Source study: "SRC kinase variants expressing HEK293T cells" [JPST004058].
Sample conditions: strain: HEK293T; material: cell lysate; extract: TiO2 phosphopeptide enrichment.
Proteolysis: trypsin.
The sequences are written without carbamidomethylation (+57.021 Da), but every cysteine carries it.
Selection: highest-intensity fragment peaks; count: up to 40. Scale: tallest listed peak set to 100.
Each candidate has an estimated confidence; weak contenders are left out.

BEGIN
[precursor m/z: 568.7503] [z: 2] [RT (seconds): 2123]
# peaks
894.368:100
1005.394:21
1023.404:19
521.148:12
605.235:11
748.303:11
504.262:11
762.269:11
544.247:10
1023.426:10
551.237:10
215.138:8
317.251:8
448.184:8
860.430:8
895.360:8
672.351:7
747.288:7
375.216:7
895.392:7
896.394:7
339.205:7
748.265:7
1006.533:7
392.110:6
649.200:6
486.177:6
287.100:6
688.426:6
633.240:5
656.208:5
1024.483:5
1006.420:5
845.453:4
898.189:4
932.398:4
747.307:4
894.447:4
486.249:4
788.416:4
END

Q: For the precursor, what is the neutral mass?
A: 1135.486 Da, calculated as (m/z − 1.00728) × 2.

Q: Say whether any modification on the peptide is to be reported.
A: Yes, modified as follows: phosphorylation on Y4.

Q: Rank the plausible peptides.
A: IEFY[Phospho]ELDK
Match confidence: 0.99

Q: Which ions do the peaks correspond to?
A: 215.14 a2, 375.22 y3, 486.25 y4-H2O, 504.26 y4, 605.24 a4, 633.24 b4, 747.29 y5, 762.27 b5, 894.37 y6, 1005.39 y7-H2O, 1023.40 y7